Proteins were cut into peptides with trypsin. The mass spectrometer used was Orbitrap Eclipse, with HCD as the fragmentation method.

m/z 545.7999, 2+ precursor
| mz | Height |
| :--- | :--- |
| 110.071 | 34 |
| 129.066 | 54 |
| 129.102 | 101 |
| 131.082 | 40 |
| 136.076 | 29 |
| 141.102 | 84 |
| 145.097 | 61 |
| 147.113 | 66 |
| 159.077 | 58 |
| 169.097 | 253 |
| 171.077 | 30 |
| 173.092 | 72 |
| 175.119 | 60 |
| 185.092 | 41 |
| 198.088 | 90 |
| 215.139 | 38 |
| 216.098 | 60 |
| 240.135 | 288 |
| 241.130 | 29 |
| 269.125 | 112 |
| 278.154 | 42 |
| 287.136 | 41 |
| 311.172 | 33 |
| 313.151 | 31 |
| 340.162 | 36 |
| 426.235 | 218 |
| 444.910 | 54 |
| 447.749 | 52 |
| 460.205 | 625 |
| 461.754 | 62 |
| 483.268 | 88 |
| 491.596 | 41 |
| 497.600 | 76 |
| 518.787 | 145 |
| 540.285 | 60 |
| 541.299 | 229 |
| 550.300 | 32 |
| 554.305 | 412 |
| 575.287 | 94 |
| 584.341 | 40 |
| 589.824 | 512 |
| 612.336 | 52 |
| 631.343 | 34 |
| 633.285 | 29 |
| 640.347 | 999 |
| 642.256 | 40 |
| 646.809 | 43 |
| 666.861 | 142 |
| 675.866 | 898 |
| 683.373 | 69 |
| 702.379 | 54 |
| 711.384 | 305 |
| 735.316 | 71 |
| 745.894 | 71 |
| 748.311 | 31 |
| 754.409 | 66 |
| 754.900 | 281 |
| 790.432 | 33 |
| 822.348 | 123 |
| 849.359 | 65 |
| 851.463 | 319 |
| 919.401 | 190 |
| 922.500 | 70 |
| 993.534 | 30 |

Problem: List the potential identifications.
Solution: PAAPAAAPPAEK
How sure: confident, 99%
Lower-ranked matches: nothing close

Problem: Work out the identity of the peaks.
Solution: y1 = 147.113, y5 = 541.299, y6 = 612.336, y7 = 683.373, y8 = 754.409, y9 = 851.463, y9^2 = 426.235, y10 = 922.500, y10^2 = 461.754, y11 = 993.534, b2 = 169.097, b3 = 240.135, b7 = 550.300, y1-H2O = 129.102, a2 = 141.102, AAPA internal = 311.172

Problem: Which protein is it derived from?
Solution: H1.2 linker histone, cluster member (LOC100752904, G3HDU1), residues 6 to 17; number of other genes with the same peptide: 1.

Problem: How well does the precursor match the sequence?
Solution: Expected m/z 545.7982; deviation +3.1 ppm.